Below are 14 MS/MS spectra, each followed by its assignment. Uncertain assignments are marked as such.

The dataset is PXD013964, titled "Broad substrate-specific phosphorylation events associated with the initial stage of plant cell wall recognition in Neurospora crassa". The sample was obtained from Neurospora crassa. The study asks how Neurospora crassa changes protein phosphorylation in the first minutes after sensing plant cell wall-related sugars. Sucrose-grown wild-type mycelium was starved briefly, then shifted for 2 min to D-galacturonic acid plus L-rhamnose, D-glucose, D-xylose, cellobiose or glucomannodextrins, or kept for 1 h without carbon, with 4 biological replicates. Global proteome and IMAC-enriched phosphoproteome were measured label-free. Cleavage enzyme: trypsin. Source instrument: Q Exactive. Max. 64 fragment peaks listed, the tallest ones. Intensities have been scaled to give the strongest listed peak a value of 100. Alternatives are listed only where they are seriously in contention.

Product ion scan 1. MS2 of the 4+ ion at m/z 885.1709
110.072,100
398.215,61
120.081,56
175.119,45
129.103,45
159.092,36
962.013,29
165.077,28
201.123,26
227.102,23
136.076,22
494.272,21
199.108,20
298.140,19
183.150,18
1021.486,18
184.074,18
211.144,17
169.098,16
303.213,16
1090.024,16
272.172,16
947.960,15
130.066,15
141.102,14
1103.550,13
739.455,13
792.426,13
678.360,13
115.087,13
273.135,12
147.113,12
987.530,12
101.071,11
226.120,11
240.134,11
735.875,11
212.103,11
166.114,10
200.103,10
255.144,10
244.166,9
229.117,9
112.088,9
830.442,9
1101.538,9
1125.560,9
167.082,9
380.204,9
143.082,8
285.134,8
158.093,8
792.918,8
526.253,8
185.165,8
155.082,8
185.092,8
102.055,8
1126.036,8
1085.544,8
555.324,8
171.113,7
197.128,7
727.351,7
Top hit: ARTS[Phospho]PPLLANWAHFTNNTAQYDQAITNERR with an M+1 precursor (about even, 60%); else ART[Phospho]SPPLLAN[Deamidated]WAHFTNNTAQYDQAITNERR (less likely, 15%); else ART[Phospho]SPPLLANWAHFTNNTAQYDQAITNERR with an M+1 precursor (less likely, 10%)
Fragment annotation, assuming the first: 101.071 is Q immonium, 102.055 is E immonium, 110.072 is H immonium, 112.088 is R-NH3 immonium, 120.081 is F immonium, 136.076 is Y immonium, 158.093 is y1-NH3, 159.092 is W immonium, 166.114 is y2++, 175.119 is y1, 183.150 is int PL-CO, 200.103 is int AQ, 211.144 is int PL, 285.134 is int HF, 398.215 is b4-H3PO4, 494.272 is y8++, 947.960 is y16++, 987.530 is y8, 1021.486 is y17++, 1085.544 is y9-NH3, 1090.024 is y18++, 1101.538 is b10

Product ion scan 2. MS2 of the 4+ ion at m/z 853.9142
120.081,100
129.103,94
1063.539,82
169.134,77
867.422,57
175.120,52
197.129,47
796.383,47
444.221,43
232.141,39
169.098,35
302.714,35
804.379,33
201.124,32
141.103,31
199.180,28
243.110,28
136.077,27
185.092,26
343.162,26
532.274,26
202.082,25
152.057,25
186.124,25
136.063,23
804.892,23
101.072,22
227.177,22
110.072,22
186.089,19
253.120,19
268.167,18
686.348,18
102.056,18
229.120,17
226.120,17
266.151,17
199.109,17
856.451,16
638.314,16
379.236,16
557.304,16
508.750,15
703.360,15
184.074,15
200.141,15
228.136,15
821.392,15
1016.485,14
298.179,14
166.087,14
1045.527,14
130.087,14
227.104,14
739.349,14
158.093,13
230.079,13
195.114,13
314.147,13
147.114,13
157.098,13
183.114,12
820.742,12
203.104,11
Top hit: IINQAAEAEVKS[Phospho]DSEIDINDIPVAGTSTTSSR with an M+1 precursor (about even, 45%); else IINQAAEAEVKSDS[Phospho]EIDINDIPVAGTSTTSSR with an M+1 precursor (about even, 40%)
Same sequence; the site is what is uncertain.
Fragment annotation, assuming the first: 101.072 is Q immonium, 102.056 is E immonium, 158.093 is y1-NH3, 175.120 is y1, 199.180 is a2, 227.177 is b2, 228.136 is int VAG, 268.167 is int PVA, 314.147 is int NQA, 343.162 is int DIN, 532.274 is y11++, 638.314 is y6, 703.360 is y14++, 796.383 is y8, 867.422 is y9, 1045.527 is y11-H2O, 1063.539 is y11

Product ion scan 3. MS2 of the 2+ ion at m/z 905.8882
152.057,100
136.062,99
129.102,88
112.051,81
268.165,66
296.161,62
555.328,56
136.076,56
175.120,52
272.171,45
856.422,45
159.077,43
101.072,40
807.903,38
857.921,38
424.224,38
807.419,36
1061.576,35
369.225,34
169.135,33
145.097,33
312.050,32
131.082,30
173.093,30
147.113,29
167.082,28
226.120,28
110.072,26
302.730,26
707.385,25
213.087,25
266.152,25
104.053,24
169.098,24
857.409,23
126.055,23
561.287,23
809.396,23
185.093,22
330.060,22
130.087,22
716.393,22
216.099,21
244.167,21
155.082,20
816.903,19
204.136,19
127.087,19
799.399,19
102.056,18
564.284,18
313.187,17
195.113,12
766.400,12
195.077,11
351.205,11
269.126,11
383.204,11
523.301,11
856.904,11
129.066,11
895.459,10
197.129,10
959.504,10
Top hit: AGYSPDS[Phospho]PVGDEPPVSR with an M+1 precursor (about even, 60%); else AGYS[Phospho]PDSPVGDEPPVSR with an M+1 precursor (less likely, 10%)
Same sequence; the site is what is uncertain.
Fragment annotation, assuming the first: 101.072 is a2, 102.056 is E immonium, 129.066 is b2, 136.076 is Y immonium, 175.120 is y1, 555.328 is y5, 561.287 is y11-H3PO4++, 799.399 is y7, 856.422 is y8

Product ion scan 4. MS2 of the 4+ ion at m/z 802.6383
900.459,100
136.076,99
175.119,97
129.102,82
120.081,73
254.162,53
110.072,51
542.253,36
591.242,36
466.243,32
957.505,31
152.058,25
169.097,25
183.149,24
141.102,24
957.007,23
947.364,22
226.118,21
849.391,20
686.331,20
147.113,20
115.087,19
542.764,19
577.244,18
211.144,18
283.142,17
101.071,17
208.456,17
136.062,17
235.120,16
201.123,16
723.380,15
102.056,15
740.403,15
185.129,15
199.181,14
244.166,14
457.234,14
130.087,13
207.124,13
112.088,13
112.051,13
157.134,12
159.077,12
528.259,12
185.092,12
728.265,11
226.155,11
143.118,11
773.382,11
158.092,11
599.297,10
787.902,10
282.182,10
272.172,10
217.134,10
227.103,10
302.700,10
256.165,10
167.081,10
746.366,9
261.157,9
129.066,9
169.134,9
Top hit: RPS[Phospho]FTDYPHIIPQETQSMQIPLRTDR with an M+1 precursor (about even, 60%); else RPSFT[Phospho]DYPHIIPQETQSMQIPLRTDR with an M+1 precursor (less likely, 30%)
Same sequence; the site is what is uncertain.
Fragment annotation, assuming the first: 101.071 is Q immonium, 102.056 is E immonium, 110.072 is H immonium, 112.088 is R-NH3 immonium, 120.081 is F immonium, 136.076 is Y immonium, 158.092 is y1-NH3, 175.119 is y1, 183.149 is int IP-CO, 207.124 is int PH-CO, 211.144 is int IP, 226.118 is int PQ, 235.120 is int PH, 254.162 is b2, 542.253 is b9-H3PO4++, 591.242 is b9++, 686.331 is b6-H3PO4, 723.380 is y12++, 740.403 is y6-NH3, 787.902 is y13++, 849.391 is b7-H3PO4, 900.459 is y15++, 947.364 is b7, 957.007 is y16++, 957.505 is y16++ isotope

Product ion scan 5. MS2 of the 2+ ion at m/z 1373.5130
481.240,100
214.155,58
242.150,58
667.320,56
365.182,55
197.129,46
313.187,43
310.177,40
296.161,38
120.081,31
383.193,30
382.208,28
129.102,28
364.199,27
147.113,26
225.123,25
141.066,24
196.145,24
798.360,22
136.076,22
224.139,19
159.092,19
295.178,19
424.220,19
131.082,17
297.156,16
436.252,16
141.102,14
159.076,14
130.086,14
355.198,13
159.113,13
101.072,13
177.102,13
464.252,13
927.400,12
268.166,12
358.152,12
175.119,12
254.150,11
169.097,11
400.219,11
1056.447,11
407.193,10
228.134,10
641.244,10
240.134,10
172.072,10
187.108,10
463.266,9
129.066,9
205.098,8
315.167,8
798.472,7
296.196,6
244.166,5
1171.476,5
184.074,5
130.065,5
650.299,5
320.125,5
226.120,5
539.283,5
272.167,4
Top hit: QLASVGFDDDS[Phospho]DDEDEEMWGNYK with an M+1 precursor (almost certain, 99%)
Fragment annotation: 101.072 is a1, 120.081 is F immonium, 129.102 is y1-H2O, 130.086 is y1-NH3, 131.082 is int AS-CO, 136.076 is Y immonium, 141.066 is int AS-H2O, 147.113 is y1, 159.076 is int AS, 159.092 is W immonium, 159.113 is int SV-CO, 169.097 is int SV-H2O, 172.072 is int GN, 177.102 is int GF-CO, 187.108 is int SV, 205.098 is int GF, 214.155 is a2, 224.139 is b2-H2O, 225.123 is b2-NH3, 242.150 is b2, 295.178 is b3-H2O, 296.161 is b3-NH3, 310.177 is y2, 313.187 is b3, 315.167 is int ASVG, 320.125 is int GFD, 358.152 is int WGN, 382.208 is b4-H2O, 383.193 is b4-NH3, 400.219 is b4, 407.193 is y3-NH3, 424.220 is y3, 481.240 is y4, 539.283 is b6-NH3, 650.299 is y5-NH3, 667.320 is y5, 798.360 is y6, 927.400 is y7, 1056.447 is y8, 1171.476 is y9

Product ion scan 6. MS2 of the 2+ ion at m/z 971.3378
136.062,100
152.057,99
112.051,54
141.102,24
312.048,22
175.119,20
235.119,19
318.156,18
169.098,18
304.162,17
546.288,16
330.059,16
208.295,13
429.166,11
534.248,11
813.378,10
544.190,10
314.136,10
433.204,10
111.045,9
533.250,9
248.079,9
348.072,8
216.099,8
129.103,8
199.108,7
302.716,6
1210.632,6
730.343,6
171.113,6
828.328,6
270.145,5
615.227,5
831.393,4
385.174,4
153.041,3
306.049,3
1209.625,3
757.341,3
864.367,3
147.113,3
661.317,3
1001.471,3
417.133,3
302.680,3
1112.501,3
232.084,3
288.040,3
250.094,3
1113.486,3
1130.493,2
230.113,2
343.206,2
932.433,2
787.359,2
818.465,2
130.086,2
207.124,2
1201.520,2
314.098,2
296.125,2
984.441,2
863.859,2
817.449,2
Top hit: APTDDDES[Phospho]TTS[Phospho]DIEER with an M+1 precursor (highly likely, 90%)
Fragment annotation: 141.102 is a2, 169.098 is b2, 175.119 is y1, 270.145 is b3, 296.125 is int PTD-H2O, 304.162 is y2, 314.136 is int PTD, 385.174 is b4, 433.204 is y3, 544.190 is int PTDDD, 546.288 is y4, 615.227 is b6, 661.317 is y5, 730.343 is y6-H3PO4, 831.393 is y7-H3PO4, 932.433 is y8-H3PO4

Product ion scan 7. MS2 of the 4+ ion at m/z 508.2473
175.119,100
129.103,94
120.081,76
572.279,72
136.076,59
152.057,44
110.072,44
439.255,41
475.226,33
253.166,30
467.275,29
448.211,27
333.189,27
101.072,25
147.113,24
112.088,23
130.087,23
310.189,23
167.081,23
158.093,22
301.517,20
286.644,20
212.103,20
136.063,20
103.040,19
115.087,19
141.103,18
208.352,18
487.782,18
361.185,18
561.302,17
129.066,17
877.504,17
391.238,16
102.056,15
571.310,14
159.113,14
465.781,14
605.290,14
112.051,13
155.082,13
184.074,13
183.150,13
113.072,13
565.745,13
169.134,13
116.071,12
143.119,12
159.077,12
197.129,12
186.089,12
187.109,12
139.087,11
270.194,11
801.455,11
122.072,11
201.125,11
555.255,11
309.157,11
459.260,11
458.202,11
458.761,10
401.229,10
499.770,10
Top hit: LRPSRPTS[Phospho]PPNSSPNGER with an M+1 precursor (about even, 55%); else LRPSRPT[Phospho]SPPNSSPNGER with an M+1 precursor (less likely, 15%); else LRPS[Phospho]RPTSPPNSSPNGER with an M+1 precursor (less likely, 15%)
Same sequence; the site is what is uncertain.
Fragment annotation, assuming the first: 102.056 is E immonium, 112.088 is R-NH3 immonium, 158.093 is y1-NH3, 175.119 is y1, 253.166 is b2-NH3, 270.194 is b2, 286.644 is y5++, 309.157 is int PPN, 361.185 is y3, 439.255 is b8-H3PO4++, 458.202 is y4-NH3, 475.226 is y4, 487.782 is b9-H3PO4++, 555.255 is y5-NH3, 572.279 is y5, 877.504 is b8-H3PO4

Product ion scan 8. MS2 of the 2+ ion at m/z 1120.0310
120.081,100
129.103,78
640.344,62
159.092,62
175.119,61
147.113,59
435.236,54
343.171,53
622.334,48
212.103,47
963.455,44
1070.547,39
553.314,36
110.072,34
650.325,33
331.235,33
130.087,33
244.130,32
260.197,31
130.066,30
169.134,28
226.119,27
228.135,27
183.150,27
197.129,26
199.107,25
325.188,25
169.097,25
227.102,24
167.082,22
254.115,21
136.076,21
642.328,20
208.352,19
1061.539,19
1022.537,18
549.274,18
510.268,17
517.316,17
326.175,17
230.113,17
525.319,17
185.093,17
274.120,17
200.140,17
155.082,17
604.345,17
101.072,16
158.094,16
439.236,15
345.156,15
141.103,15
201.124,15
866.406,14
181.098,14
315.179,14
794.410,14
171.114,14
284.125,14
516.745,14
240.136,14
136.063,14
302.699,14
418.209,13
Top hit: RGEPISPGPSS[Phospho]APSSFSWAIK with an M+1 precursor (more likely than not, 70%); else RGEPISPGPS[Phospho]SAPSSFSWAIK with an M+1 precursor (less likely, 30%)
Same sequence; the site is what is uncertain.
Fragment annotation, assuming the first: 120.081 is F immonium, 129.103 is y1-H2O, 130.087 is y1-NH3, 147.113 is y1, 159.092 is W immonium, 260.197 is y2, 284.125 is int GEP, 315.179 is a3, 331.235 is y3, 343.171 is b3, 345.156 is int SWA, 517.316 is y4, 525.319 is a5, 553.314 is b5, 604.345 is y5, 622.334 is b6-H2O, 640.344 is b6, 794.410 is b8, 1022.537 is y9, 1070.547 is precursor-H3PO4++

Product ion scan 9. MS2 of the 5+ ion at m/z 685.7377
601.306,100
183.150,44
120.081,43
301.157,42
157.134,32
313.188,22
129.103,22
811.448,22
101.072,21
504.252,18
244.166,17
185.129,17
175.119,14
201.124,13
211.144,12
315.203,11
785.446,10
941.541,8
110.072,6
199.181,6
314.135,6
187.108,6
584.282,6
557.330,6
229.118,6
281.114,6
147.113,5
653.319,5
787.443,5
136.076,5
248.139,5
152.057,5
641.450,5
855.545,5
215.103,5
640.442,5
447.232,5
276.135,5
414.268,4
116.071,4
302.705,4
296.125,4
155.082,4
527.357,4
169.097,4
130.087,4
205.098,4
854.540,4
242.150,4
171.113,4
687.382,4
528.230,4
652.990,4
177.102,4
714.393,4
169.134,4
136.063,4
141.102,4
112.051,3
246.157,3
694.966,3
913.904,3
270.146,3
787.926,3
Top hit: AIQFGFDES[Phospho]PAITHSTPHAAGSVPIPIPGSNAR with an M+2 precursor (less likely, 35%); else AIQFGFDESPAITHSTPHAAGS[Phospho]VPIPIPGSNAR with an M+2 precursor (less likely, 20%); else AIQFGFDESPAITHST[Phospho]PHAAGSVPIPIPGSNAR with an M+2 precursor (less likely, 20%); else AIQFGFDESPAITHS[Phospho]TPHAAGSVPIPIPGSNAR with an M+2 precursor (less likely, 10%)
Same sequence; the site is what is uncertain.
Fragment annotation, assuming the first: 101.072 is Q immonium, 110.072 is H immonium, 120.081 is F immonium, 141.102 is int PA-CO, 155.082 is int PG, 157.134 is a2, 169.097 is int PA, 175.119 is y1, 177.102 is int FG-CO, 183.150 is int PI-CO, 185.129 is b2, 187.108 is int SV, 205.098 is int FG, 211.144 is int PI, 242.150 is int IQ, 246.157 is y2, 248.139 is int QF-CO, 276.135 is int QF, 301.157 is y6++, 313.188 is b3, 447.232 is y4, 504.252 is y5, 584.282 is y6-NH3, 601.306 is y6, 714.393 is y7, 811.448 is y8

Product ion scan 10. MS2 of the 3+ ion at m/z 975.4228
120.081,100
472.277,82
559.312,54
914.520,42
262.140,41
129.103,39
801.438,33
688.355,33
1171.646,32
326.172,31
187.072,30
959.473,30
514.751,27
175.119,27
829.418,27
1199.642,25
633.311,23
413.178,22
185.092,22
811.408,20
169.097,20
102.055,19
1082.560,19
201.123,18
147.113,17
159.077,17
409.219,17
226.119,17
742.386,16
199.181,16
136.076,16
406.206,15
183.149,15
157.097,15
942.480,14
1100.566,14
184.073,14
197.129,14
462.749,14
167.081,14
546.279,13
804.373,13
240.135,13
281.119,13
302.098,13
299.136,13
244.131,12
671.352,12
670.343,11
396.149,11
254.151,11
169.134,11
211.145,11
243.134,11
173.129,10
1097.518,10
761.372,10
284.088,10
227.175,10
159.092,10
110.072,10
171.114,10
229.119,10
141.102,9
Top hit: FS[Phospho]GTDLEYSDDELGEDGVLLESPLDK with an M+1 precursor (about even, 40%); else FSGT[Phospho]DLEYSDDELGEDGVLLESPLDK with an M+1 precursor (less likely, 30%); else FSGTDLEYS[Phospho]DDELGEDGVLLESPLDK with an M+1 precursor (less likely, 15%); else FSGTDLEY[Phospho]SDDELGEDGVLLESPLDK with an M+1 precursor (less likely, 5%)
Same sequence; the site is what is uncertain.
Fragment annotation, assuming the first: 102.055 is E immonium, 120.081 is F immonium, 129.103 is y1-H2O, 136.076 is Y immonium, 147.113 is y1, 244.131 is y2-H2O, 262.140 is y2, 284.088 is int GED-H2O, 302.098 is int GED, 326.172 is int PLD, 472.277 is y4, 559.312 is y5, 670.343 is y6-H2O, 671.352 is y6-H2O isotope, 688.355 is y6, 801.438 is y7, 914.520 is y8

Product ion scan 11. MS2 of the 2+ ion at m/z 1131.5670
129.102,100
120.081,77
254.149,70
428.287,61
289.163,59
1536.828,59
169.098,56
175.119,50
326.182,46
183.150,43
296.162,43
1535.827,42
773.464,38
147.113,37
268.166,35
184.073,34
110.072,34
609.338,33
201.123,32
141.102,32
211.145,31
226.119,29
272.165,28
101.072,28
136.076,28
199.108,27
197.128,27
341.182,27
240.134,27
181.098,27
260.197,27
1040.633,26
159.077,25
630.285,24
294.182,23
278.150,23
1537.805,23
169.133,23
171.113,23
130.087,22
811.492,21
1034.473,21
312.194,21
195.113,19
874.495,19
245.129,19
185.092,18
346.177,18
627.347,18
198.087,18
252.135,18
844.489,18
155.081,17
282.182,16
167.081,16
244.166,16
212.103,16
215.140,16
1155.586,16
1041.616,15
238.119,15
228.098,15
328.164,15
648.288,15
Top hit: T[Phospho]SSQKLPLGLAGVLNAPEDNR with an M+2 precursor (about even, 60%)
Fragment annotation: 101.072 is Q immonium, 175.119 is y1, 289.163 is y2, 627.347 is b6-H3PO4, 630.285 is y5, 1155.586 is y11, 1535.827 is y15, 1536.828 is y15 isotope

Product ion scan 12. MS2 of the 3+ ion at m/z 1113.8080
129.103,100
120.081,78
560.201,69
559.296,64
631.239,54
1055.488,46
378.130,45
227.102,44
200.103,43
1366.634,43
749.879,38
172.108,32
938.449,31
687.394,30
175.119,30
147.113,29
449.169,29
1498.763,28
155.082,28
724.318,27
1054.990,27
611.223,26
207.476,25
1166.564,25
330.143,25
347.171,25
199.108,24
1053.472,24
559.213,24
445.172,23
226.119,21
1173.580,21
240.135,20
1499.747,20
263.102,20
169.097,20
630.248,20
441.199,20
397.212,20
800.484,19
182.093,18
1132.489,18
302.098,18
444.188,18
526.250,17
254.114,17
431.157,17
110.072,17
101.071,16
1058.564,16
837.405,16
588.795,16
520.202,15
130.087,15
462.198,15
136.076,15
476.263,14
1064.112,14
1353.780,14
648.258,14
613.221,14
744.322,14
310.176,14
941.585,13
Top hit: LKDESDWEEPES[Phospho]EGEPEVDEELKGAQQR with an M+1 precursor (highly likely, 90%)
Fragment annotation: 101.071 is Q immonium, 175.119 is y1, 559.296 is y5, 687.394 is y6, 749.879 is y13++, 800.484 is y7, 1054.990 is y19-H3PO4++, 1055.488 is y19-H3PO4++ isotope, 1058.564 is y9, 1132.489 is b9, 1173.580 is y10, 1498.763 is y13

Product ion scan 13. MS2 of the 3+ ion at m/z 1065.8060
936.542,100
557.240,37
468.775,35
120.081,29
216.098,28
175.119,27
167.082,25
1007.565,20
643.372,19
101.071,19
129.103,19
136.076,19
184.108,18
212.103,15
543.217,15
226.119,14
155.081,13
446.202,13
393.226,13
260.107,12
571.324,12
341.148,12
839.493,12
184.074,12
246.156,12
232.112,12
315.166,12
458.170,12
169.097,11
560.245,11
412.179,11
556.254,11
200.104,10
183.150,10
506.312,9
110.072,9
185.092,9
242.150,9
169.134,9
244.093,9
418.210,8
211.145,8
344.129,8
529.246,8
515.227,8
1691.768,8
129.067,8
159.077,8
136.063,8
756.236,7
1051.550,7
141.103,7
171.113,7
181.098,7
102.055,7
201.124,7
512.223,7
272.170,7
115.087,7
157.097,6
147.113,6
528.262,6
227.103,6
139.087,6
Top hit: QMTNVLAS[Phospho]PGYGANPSDDEDDPPVHLFAR with an M+2 precursor (about even, 60%); else QMTNVLASPGYGANPS[Phospho]DDEDDPPVHLFAR with an M+2 precursor (less likely, 30%)
Same sequence; the site is what is uncertain.
Fragment annotation, assuming the first: 101.071 is a1, 102.055 is E immonium, 110.072 is H immonium, 120.081 is F immonium, 129.067 is int GA, 136.076 is Y immonium, 155.081 is int PG, 157.097 is int PS-CO, 167.082 is int PS-H2O, 175.119 is y1, 184.108 is int NP-CO, 185.092 is int PS, 212.103 is int NP, 216.098 is int TN, 232.112 is a2, 246.156 is y2, 260.107 is b2, 315.166 is int TNV, 344.129 is b3-NH3, 393.226 is y3, 446.202 is int PGYGA, 458.170 is b4-NH3, 468.775 is y8++, 506.312 is y4, 556.254 is b5-H2O, 557.240 is b5-NH3, 560.245 is int PGYGAN, 643.372 is y5, 839.493 is y7, 936.542 is y8, 1691.768 is y15-H2O

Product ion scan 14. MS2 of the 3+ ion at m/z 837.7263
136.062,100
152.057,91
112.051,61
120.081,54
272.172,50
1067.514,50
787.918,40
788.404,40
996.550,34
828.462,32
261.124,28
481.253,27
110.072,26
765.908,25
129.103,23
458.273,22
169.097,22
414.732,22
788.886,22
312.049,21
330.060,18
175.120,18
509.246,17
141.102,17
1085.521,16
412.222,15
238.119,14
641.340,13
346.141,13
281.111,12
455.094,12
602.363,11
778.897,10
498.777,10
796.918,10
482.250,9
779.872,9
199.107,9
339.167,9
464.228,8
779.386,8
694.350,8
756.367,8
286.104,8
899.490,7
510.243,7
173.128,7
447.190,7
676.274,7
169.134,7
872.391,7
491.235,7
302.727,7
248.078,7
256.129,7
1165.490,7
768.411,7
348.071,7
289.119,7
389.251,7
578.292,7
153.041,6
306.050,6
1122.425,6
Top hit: KAET[Phospho]PS[Phospho]PVSTPASTPAPEAAAGGKK with an M+1 precursor (about even, 50%); else KAET[Phospho]PSPVSTPAST[Phospho]PAPEAAAGGKK with an M+1 precursor (less likely, 10%); else KAET[Phospho]PSPVST[Phospho]PASTPAPEAAAGGKK with an M+1 precursor (less likely, 10%); else KAET[Phospho]PSPVSTPAS[Phospho]TPAPEAAAGGKK with an M+1 precursor (less likely, 5%)
Same sequence; the site is what is uncertain.
Fragment annotation, assuming the first: 129.103 is y1-H2O, 389.251 is y4, 412.222 is b4-H3PO4, 414.732 is y9++, 498.777 is y11++, 602.363 is y7, 676.274 is b6-H3PO4, 828.462 is y9, 872.391 is b8-H3PO4, 899.490 is y10, 996.550 is y11